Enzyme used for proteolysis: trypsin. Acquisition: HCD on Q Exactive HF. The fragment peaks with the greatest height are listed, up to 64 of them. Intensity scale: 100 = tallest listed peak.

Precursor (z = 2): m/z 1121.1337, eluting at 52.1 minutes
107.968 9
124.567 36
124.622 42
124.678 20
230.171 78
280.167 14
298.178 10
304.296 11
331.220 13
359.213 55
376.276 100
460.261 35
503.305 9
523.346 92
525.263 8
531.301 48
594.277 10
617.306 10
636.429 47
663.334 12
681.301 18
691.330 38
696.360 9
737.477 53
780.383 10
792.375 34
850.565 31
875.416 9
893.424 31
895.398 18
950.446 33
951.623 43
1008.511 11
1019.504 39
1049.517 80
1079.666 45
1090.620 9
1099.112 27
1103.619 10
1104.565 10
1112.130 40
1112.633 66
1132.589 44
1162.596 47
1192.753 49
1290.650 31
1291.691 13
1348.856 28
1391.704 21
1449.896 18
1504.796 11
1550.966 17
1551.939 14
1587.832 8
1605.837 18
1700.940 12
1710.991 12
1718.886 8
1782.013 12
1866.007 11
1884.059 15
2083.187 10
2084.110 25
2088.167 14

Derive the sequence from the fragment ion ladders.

Precursor m/z = 1121.1337, charge = 2+, neutral mass = 2240.253 Da.

Take water plus a proton (19.018) as the start and read the y series from the C-terminus:
y1 376.276: +357.258 = K(+229.16)
y2 523.346: +147.070 = F
y3 636.429: +113.083 = L/I
y4 737.477: +101.048 = T
y5 850.565: +113.088 = L/I
y6 951.623: +101.058 = T
y7 1079.666: +128.043 = Q
y8 1192.753: +113.087 = L/I
y? 1348.856: +156.103 = a gap that may be R, or G + V (this step gives no order)
y? 1449.896: +101.040 = T
y? 1710.991: +261.095 = a gap that may be C(+57.02) + T, or F + N, or M(+15.99) + N (this step gives no order)
y? 1782.013: +71.022 = A
The gap from the last y ion to the whole peptide (MH+) is 459.25, which corresponds to a gap that may be E + T, after taking off the terminal +229.16 (this step gives no order)

b fragments, read from the N-terminus, starting with one proton (1.007):
b1 359.213: +358.206 = E with the terminal +229.16
b2 460.261: +101.048 = T
b3 531.301: +71.040 = A
b4 691.330: +160.029 = C(+57.02)
b5 792.375: +101.045 = T
b6 893.424: +101.049 = T
b7 950.446: +57.022 = G
b8 1049.517: +99.071 = V
b9 1162.596: +113.079 = L/I
b10 1290.650: +128.054 = Q
b11 1391.704: +101.054 = T
b12 1504.796: +113.092 = L/I
b13 1605.837: +101.041 = T
b15 1866.007: +260.170 = a gap that may be F + L/I (this step gives no order)
MH+ - H2O - last b ion: 357.24 = K(+229.16)

Spectrum assigned to (+229.16)-ETAC(+57.02)TTGVLQTLTLFK(+229.16) (calc. 2240.249 Da). Note that the steps do not separate L from I.

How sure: 99%
Marked peaks:
376.276	y1
523.346	y2
1049.517	b8
230.171	cleaved tag
1112.633	parent-NH3 2+
359.213	b1
737.477	y4
1192.753	y8
531.301	b3
1162.596	b9
636.429	y3
1079.666	y7
951.623	y6
1112.130	parent-H2O 2+
691.330	b4
460.261	b2
792.375	b5
950.446	b7
893.424	b6
850.565	y5
1290.650	b10
1348.856	y10
1391.704	b11
1605.837	b13
1449.896	y11
1550.966	y12
331.220	a1
663.334	a4
1700.940	b14-H2O
1782.013	y14
1710.991	y13
1866.007	b15
1504.796	b12
875.416	b6-H2O
503.305	a3
1587.832	b13-H2O